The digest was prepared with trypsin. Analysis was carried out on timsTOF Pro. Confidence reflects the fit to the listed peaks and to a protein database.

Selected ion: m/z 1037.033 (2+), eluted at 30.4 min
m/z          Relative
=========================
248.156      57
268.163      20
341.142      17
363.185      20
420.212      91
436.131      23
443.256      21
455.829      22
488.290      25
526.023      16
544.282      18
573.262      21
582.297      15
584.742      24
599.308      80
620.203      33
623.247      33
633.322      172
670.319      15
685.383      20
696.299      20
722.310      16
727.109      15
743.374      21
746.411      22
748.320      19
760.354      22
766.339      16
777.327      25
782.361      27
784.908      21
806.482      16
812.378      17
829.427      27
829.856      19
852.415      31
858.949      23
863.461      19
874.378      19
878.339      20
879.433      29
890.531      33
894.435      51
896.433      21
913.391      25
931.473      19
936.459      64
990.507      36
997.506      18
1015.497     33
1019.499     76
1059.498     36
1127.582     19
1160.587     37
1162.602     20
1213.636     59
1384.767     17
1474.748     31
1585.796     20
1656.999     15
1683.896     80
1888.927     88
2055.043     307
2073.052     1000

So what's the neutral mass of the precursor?
2072.051 Da, the result of (m/z minus 1.00728) times 2.

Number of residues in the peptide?
It has 20 residues.

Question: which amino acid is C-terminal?
Lysine (K)

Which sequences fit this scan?
ALTNAQSNLTQANINVGDTK
How sure: 0.99
Alternative assignments: n/a

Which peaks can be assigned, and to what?
248.156 y(2)+
363.185 y(3)+
420.212 y(4)+
633.322 y(6)+
746.411 y(7)+
931.473 y(9)+
1160.587 y(11)+
1474.748 y(14)+
894.435 y(17)++
1888.927 y(18)+
599.308 b(6)+
1213.636 b(12)+
1585.796 y(15)-NH3+
936.459 y(18)-NH3++
268.163 b(3)-H2O+
582.297 b(6)-NH3+
896.433 b(9)-NH3+
997.506 b(10)-NH3+
2073.052 parent+

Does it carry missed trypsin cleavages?
No, none.